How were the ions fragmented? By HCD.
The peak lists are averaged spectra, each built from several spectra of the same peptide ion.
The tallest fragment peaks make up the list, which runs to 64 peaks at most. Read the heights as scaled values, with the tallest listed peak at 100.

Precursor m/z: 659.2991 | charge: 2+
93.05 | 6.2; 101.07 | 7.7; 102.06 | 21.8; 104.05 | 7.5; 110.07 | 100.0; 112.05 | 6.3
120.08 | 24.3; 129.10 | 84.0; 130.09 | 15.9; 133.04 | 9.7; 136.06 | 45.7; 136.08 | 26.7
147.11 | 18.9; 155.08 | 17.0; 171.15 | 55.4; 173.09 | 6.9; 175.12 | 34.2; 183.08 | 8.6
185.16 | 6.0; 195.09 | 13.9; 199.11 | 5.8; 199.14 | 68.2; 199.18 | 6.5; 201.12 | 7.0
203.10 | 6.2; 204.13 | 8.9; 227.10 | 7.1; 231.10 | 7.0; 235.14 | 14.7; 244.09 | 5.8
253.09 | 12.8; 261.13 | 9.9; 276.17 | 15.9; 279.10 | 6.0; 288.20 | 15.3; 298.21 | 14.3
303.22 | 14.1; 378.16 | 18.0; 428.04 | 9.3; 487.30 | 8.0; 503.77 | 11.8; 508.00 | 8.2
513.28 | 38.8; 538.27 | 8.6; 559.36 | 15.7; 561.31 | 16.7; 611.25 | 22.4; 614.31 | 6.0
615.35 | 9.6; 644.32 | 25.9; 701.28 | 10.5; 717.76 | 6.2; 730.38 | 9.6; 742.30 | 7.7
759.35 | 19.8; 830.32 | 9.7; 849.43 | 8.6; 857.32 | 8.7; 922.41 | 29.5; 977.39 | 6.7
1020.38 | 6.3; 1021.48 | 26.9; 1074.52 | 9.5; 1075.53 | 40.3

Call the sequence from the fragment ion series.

With a charge of 2+, the precursor at m/z 659.2991 amounts to 1316.584 Da as a neutral molecule.

y ions: C-terminus first, starting mass water plus a proton (19.018):
y1 175.12: +156.10 = R
y2 276.17: +101.05 = T
y(n) 611.25: +335.08 = residues left unassigned
y(n) 742.30: +131.05 = M
y(n) 857.32: +115.02 = D
y(n) 1020.38: +163.06 = Y
The last y ion falls 297.21 short of MH+, which corresponds to residues left unassigned

b ladder (N-terminus first), start = proton (1.007):
b2 199.14: +198.13 = possibly V + V
b3 298.21: +99.07 = V

Result: <gap 198.13>VYDM<gap 335.08>TR, incomplete where a mass is shown.

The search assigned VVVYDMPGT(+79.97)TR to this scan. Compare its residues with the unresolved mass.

- VV: calculated 198.137, observed 198.13
- PGT(+79.97): calculated 335.088, observed 335.08
Total: 1316.584 Da calculated, 1316.584 Da from the precursor.

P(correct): 0.90
Other candidates: VVVYDMPGTT(+79.97)R [0.10]
Peak labels for the leading candidate: 175.12 is y1, 276.17 is y2, 611.25 is y5, 742.30 is y6, 857.32 is y7, 1020.38 is y8, 199.14 is b2, 298.21 is b3, 513.28 is y5-H3PO4, 644.32 is y6-H3PO4, 759.35 is y7-H3PO4, 922.41 is y8-H3PO4, 1021.48 is y9-H3PO4, 171.15 is a2, 378.16 is int(VYD), 104.05 is Imm-M, 136.08 is Imm-Y